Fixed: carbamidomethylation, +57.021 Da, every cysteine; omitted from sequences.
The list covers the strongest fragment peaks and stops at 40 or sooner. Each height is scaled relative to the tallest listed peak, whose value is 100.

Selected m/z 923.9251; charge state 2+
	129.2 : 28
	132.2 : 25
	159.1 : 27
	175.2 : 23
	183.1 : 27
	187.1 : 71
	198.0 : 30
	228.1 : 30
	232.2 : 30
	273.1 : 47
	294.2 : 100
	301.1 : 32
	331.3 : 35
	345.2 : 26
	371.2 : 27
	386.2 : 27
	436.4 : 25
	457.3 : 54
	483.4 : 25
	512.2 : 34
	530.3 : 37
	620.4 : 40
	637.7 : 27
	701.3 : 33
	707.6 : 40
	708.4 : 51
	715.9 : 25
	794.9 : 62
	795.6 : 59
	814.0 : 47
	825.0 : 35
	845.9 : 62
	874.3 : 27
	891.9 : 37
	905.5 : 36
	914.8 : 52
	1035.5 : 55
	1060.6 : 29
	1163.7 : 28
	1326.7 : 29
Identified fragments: 129.2 -> a2 | 175.2 -> y1 | 232.2 -> y2 | 294.2 -> b3 | 331.3 -> y3 | 457.3 -> b4 | 620.4 -> b5 | 708.4 -> y6 | 845.9 -> y13^2+ | 874.3 -> y14^2+ | 914.8 -> parent-H2O^2+
Peptide call: VGHYYQM(ox)EDTYLVGR, 0.99
Chemical formula: C82H119N21O26S; Monoisotopic mass: 1845.8356 Da; Precursor mass error: +0.0 ppm; Bonds covered: 9 of 14; Protein: MaoC-like dehydratase (MSMEI_6572, I7FVN2); Position in protein: 14-28; Organism: Mycolicibacterium smegmatis

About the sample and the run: The sample material stems from Mycolicibacterium smegmatis. Conditions of this sample: material: whole cells; medium: Middlebrook 7H9; time: mid-exponential phase (OD600 0.8); genotype: nagA deletion mutant. enzyme=trypsin. Source instrument: Orbitrap Fusion. Fragment m/z values are accurate only to about 0.5.